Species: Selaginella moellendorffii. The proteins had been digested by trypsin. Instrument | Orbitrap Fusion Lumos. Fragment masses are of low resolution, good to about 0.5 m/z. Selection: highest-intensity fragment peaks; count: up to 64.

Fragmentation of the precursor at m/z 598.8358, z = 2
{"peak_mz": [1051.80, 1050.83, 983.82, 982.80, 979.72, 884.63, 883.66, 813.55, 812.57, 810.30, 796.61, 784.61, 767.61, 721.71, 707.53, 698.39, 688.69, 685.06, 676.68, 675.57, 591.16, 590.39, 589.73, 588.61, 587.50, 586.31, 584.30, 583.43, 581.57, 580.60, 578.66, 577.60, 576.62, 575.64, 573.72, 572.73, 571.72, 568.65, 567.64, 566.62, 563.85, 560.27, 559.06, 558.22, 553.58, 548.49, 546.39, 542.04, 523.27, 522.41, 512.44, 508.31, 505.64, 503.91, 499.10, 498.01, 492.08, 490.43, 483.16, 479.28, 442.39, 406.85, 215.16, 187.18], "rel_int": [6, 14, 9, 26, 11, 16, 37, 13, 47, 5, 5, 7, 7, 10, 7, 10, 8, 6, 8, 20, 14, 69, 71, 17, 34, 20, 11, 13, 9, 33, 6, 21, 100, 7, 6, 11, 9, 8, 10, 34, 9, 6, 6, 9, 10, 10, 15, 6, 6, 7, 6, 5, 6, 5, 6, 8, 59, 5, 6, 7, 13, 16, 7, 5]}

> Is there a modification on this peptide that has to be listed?
None to report.

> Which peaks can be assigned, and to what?
406.85  y7++
442.39  y8++
492.08  y9++
522.41  b5
546.39  y5
548.49  y10++
589.73  precursor-H2O++
675.57  y6
676.68  y6 isotope
812.57  y7
813.55  y7 isotope
883.66  y8
884.63  y8 isotope
979.72  b9
982.80  y9
983.82  y9 isotope
1050.83  b10
1051.80  b10 isotope

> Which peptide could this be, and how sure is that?
TLVAHETNLAK
Posterior probability: 0.99